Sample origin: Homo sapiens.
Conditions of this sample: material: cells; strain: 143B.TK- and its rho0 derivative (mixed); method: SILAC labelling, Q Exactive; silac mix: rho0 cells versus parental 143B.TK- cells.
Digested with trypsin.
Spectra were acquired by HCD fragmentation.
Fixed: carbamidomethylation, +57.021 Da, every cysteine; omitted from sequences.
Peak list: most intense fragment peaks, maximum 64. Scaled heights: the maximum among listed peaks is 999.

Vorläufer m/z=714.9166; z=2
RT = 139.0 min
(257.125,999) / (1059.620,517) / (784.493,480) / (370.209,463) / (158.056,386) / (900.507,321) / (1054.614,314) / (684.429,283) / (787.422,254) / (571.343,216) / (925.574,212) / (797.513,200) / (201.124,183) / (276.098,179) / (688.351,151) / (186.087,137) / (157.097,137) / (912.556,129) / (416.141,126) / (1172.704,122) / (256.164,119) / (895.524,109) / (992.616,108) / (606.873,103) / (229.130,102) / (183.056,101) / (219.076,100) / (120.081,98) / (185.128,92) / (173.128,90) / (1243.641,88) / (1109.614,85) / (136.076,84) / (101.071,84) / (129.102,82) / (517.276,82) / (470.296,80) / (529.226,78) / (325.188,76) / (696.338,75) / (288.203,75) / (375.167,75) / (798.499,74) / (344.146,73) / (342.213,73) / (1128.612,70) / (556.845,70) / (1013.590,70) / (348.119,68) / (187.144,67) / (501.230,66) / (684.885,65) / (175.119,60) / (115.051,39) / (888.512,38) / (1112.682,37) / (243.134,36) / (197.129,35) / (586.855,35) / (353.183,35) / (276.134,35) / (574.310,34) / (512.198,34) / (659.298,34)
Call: [+43.0058]-NVIFQPVAELKK 90%
Modified residues: carbamylation on the N-terminus | Molecular formula: C66H109N17O18 | Monoisotopic mass: 1427.8137 Da | Error: +3.5 ppm | Organism: Homo sapiens | Measured neutral mass: 1427.819 Da
Assignments:
m/z 257.13: b2
m/z 1059.62: y9
m/z 784.49: y7
m/z 370.21: b3
m/z 158.06: b1
m/z 571.34: y5-NH3
m/z 912.56: y8
m/z 1172.70: y10
m/z 895.52: y8-NH3
m/z 229.13: a2
m/z 120.08: immonium F
m/z 101.07: immonium Q
m/z 129.10: y1-H2O
m/z 517.28: b4
m/z 325.19: internal QPV
m/z 342.21: a3
m/z 243.13: internal EL
m/z 197.13: internal PV
m/z 586.86: y10++
m/z 353.18: b3-NH3
m/z 276.13: internal FQ